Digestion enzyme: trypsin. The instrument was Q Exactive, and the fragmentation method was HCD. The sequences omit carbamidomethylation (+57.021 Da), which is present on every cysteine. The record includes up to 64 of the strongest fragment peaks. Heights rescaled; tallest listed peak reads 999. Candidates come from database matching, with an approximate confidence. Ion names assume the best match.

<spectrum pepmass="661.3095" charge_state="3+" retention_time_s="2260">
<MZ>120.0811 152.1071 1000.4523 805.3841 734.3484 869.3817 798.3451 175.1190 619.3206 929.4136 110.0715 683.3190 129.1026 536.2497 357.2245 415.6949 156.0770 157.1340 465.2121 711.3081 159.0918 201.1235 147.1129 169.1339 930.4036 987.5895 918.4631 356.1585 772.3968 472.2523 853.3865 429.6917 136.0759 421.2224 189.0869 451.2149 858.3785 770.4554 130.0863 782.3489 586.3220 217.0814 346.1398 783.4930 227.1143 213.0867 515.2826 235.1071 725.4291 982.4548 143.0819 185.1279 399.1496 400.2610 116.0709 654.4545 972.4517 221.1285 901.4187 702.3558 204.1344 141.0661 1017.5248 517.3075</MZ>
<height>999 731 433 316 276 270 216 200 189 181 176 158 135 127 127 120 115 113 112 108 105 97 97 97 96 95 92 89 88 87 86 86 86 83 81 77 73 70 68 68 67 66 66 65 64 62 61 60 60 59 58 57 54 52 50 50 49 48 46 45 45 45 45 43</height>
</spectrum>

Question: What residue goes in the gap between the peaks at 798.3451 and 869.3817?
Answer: Between the peaks lies a gap of 71.0366, matching alanine (A), for which the residue mass is 71.0371.

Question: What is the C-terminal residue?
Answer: Arginine (R).

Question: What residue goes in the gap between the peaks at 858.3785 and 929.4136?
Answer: The difference is 71.0351, which corresponds to alanine (A), residue mass 71.0371.

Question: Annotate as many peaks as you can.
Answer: [(110.0715, "immonium H"), (120.0811, "immonium F"), (143.0819, "internal AA"), (157.1340, "internal AI-CO"), (175.1190, "y1"), (185.1279, "internal AI"), (356.1585, "b5++"), (357.2245, "y3-CH4SO"), (421.2224, "y3"), (429.6917, "b6++"), (465.2121, "b7++"), (472.2523, "y4-CH4SO"), (536.2497, "y4"), (619.3206, "y5-CH4SO"), (683.3190, "y5"), (711.3081, "b5"), (734.3484, "y6-CH4SO"), (798.3451, "y6"), (805.3841, "y7-CH4SO"), (858.3785, "b6"), (869.3817, "y7"), (901.4187, "a7"), (918.4631, "y8-CH4SO"), (929.4136, "b7"), (972.4517, "a8"), (1000.4523, "b8")]

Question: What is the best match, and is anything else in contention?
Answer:
1. FK(cr)DHDFAAIADFDM(ox)VR - 0.99

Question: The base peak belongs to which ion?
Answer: At m/z 120.0811 the ion is immonium F, which denotes the immonium ion of phenylalanine.

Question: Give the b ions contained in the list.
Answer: b5, b6, b7 and b8.

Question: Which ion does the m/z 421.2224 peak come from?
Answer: The peak at m/z 421.2224 comes from y3, that is, the last 3 residues (MVR), charge 1+.